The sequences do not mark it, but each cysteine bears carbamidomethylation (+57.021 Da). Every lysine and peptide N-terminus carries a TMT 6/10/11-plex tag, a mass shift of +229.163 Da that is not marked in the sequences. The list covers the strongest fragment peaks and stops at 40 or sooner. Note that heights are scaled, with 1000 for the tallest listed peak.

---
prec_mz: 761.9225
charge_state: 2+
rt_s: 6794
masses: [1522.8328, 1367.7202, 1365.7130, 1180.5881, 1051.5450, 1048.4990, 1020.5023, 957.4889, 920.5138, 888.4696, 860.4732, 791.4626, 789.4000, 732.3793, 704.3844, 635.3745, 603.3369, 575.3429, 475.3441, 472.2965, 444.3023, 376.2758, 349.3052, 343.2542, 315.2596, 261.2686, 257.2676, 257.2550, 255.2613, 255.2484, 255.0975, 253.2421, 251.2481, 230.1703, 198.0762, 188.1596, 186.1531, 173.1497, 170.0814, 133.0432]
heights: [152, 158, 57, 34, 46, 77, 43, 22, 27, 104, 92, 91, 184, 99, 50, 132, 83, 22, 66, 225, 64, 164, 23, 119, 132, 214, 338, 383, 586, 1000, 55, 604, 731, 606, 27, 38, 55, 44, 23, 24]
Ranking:
  LEMEGVCVK [high]
Monoisotopic mass: 1521.8301 Da
Matched intensity: 38%
Bonds covered: 8 of 8
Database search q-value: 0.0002
Fragment matches: imm. C(cam) (133.0432), intact tag (230.1703), a1 (315.2596), b1 (343.2542), y1 (376.2758), a2 (444.3023), b2 (472.2965), y2 (475.3441), a3 (575.3429), b3 (603.3369), y3 (635.3745), a4 (704.3844), b4 (732.3793), b5 (789.4000), y5 (791.4626), a6 (860.4732), b6 (888.4696), y6 (920.5138), a7 (1020.5023), b7 (1048.4990), y7 (1051.5450), y8 (1180.5881), precursor (1522.8328)

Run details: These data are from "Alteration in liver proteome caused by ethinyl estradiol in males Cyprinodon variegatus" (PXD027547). The sample was obtained from Cyprinodon variegatus. Sample conditions: run type: fraction series; material: liver; sex: male; TMT mix: 5 ethinyl estradiol 100 ng/L pools and 5 solvent control (DMSO) pools; time: 7 days exposure. Proteins were subjected to digestion with trypsin. Instrument | LTQ Orbitrap Elite.